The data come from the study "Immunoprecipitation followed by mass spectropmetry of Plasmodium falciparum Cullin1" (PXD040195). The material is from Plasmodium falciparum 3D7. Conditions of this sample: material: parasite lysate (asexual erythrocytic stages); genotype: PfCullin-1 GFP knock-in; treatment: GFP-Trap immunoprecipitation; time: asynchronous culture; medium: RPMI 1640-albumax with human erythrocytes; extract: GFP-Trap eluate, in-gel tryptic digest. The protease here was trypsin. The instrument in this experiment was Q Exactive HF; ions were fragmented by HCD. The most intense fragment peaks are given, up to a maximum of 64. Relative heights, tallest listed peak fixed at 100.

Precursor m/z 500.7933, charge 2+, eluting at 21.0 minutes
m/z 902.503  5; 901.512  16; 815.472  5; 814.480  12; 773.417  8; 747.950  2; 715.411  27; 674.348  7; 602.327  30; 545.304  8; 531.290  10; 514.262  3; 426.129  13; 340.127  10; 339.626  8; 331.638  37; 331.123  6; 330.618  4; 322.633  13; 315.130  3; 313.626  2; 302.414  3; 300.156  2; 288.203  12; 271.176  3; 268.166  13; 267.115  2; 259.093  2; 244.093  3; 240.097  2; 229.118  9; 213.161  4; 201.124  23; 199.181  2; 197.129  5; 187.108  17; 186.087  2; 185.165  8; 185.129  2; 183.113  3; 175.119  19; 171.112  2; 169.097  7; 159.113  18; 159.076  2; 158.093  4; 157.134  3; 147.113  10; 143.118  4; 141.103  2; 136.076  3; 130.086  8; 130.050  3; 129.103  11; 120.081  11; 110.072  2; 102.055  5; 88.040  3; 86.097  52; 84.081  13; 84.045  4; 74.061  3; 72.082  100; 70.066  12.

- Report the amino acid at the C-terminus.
  R = arginine.

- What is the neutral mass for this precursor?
  A neutral mass of 999.572 Da follows from (m/z − 1.00728) × 2.

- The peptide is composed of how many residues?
  Residue count: 9.

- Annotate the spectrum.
  * 175.119 = y1 +R
* 288.203 = y2 +L
* 531.290 = y4 +NE
* 602.327 = y5 +A
* 715.411 = y6 +L
* 814.480 = y7 +V
* 901.512 = y8 +S
* 187.108 = b2 +VS
* 158.093 = y1-NH3
* 271.176 = y2-NH3
* 514.262 = y4-NH3
* 169.097 = b2-H2O
* 268.166 = b3-H2O
* 159.113 = a2
* 157.134 = int LA-CO
* 185.129 = int LA
* 185.165 = int VL-CO
* 186.087 = int AN
* 213.161 = int VL
* 244.093 = int NE
* 315.130 = int ANE
* 72.082 = immonium V
* 84.045 = immonium E-H2O
* 86.097 = immonium L/I
* 102.055 = immonium E

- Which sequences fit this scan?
  VSVLANELR
Probability correct: 99%
Runners-up: nothing close

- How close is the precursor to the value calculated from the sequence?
  The calculated value is m/z 500.7929, and the resulting error is +0.8 ppm.